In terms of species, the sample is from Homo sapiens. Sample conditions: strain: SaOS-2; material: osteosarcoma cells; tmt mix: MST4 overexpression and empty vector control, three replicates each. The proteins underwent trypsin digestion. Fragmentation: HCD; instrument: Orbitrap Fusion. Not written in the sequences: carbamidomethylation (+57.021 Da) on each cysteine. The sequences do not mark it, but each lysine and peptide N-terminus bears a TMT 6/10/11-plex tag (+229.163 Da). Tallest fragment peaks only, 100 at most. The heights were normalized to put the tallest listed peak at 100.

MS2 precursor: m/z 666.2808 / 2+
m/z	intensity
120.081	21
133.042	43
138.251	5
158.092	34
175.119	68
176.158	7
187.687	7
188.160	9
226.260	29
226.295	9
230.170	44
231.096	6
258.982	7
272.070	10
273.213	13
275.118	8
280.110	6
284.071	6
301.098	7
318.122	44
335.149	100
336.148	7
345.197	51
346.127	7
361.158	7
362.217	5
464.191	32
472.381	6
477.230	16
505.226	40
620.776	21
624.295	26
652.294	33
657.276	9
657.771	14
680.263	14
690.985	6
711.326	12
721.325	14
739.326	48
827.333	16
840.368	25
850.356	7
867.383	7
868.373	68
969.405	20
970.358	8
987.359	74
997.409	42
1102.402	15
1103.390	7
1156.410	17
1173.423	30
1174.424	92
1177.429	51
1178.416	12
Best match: DCFSEECR (confidence 0.99)
Formula: C50[13C]4H83N14[15N]O20S2; Error: -1.1 ppm; Matched intensity: 65%; Bonds covered: 7 of 7; Protein match: Telomerase-binding protein EST1A (SMG6, Q86US8); Residues: 957-964; Measured neutral mass: 1330.547 Da; Residues the ladder does not order: none
Assigned peaks: 120.081 is F immonium, 133.042 is C(cam) immonium, 158.092 is y1-NH3, 175.119 is y1, 230.170 is cleaved tag, 318.122 is y2-NH3, 335.149 is y2, 345.197 is b1, 464.191 is y3, 477.230 is a2, 505.226 is b2, 624.295 is a3, 652.294 is b3, 657.276 is precursor-H2O^2, 657.771 is precursor-NH3^2, 680.263 is y5, 739.326 is b4, 827.333 is y6, 840.368 is a5, 850.356 is b5-H2O, 868.373 is b5, 987.359 is y7, 997.409 is b6